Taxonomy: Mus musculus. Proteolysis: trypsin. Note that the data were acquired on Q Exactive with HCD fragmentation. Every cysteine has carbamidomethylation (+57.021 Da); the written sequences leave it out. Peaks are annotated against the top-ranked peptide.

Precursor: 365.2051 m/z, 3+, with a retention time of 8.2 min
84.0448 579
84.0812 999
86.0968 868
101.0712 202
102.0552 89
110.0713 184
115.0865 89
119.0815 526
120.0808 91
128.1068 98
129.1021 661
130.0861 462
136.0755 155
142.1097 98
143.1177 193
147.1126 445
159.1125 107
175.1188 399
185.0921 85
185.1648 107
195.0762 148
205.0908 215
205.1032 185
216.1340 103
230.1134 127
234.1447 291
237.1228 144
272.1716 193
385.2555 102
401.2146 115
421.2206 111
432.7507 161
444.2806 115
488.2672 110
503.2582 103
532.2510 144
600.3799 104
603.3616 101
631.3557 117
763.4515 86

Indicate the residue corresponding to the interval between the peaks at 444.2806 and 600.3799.
The interval measures 156.0993 and matches arginine (R), residue mass 156.1011.

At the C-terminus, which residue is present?
The residue is lysine (K).

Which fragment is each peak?
147.1126 y1, 234.1447 y2, 444.2806 y4, 600.3799 y5, 763.4515 y6, 432.7507 y7²⁺, 230.1134 b2, 129.1021 y1-H2O, 130.0861 y1-NH3, 216.1340 y2-H2O, 488.2672 y8-NH3²⁺, 421.2206 internal TYR, 84.0448 imm. Q-NH3, 84.0812 imm. K-NH3, 86.0968 imm. L/I, 101.0712 imm. Q, 136.0755 imm. Y

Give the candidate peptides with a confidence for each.
* TQTYRPLSK, near certain, 99%